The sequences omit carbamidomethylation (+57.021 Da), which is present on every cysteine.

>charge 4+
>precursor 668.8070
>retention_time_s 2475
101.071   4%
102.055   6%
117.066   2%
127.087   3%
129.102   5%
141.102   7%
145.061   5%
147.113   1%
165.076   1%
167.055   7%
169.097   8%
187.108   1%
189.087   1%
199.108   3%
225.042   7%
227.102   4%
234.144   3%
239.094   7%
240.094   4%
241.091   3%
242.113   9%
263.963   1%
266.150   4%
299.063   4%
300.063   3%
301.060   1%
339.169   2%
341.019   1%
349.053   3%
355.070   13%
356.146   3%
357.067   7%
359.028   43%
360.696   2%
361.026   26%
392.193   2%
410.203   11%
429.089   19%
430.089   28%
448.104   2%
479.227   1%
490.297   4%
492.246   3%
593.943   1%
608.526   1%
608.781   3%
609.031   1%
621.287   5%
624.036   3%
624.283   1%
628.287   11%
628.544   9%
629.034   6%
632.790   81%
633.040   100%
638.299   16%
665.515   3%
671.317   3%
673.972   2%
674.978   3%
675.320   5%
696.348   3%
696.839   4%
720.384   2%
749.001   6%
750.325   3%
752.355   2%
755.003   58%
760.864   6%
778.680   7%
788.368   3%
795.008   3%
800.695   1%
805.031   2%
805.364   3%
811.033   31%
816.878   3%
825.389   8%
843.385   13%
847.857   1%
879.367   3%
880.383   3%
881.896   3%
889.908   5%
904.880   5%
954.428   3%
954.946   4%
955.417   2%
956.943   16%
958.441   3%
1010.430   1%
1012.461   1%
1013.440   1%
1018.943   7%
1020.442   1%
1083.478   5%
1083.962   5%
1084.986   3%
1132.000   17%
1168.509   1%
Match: SGPPAPEEEEEEERQSGNTEQKSK (high, 99%)
Modifications: none
Molecular formula: C107H170N32O48
Theoretical neutral mass: 2671.1845 Da
Error: +5.4 ppm
Share of listed intensity explained: 55%
Protein's organism: Homo sapiens
Precursor neutral mass: 2671.199 Da
Order not shown by the fragments: S1-G2, E13-Q15, S16-N18, T19-E20, Q21-K22
Matched peaks: y22^4+ isotope at 633.040 | y22^4+ at 632.790 | y19^3+ at 755.003 | y21^3+ at 811.033 | y19^2+ at 1132.000 | y22^3+ at 843.385 | b5 at 410.203 | b3 at 242.113 | y14^2+ at 825.389 | y20^3+ at 778.680 | y17^2+ at 1018.943 | immonium E at 102.055 | y13^2+ at 760.864 | y15^2+ at 889.908 | y1-H2O at 129.102 | int(PPAPEE) at 621.287 | y18^2+ at 1083.478 | b2 at 145.061 | int(PPA) at 266.150 | y4 at 490.297 | immonium Q at 101.071 | y14-NH3^2+ at 816.878 | y16^2+ at 954.428 | y12^2+ at 696.348 | y2 at 234.144 | y21^4+ isotope at 608.781 | int(PPAPE) at 492.246 | int(PEE) at 356.146 | y6 at 720.384 | a2 at 117.066 | y13-NH3^2+ at 752.355 | y6^2+ at 360.696 | b5-H2O at 392.193 | b4 at 339.169 | y21^4+ 2nd isotope at 609.031 | y21^4+ at 608.526 | y17-NH3^2+ at 1010.430 | y1 at 147.113 | b15^2+ at 847.857

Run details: Species: Homo sapiens. Sample details: material: prostate tissue, FFPE radical prostatectomy; extract: whole cell protein extract, FASP digest; method: super-SILAC spike-in, SAX fractionation, Q Exactive. Proteins were cut into peptides with trypsin. Fragmentation method: HCD.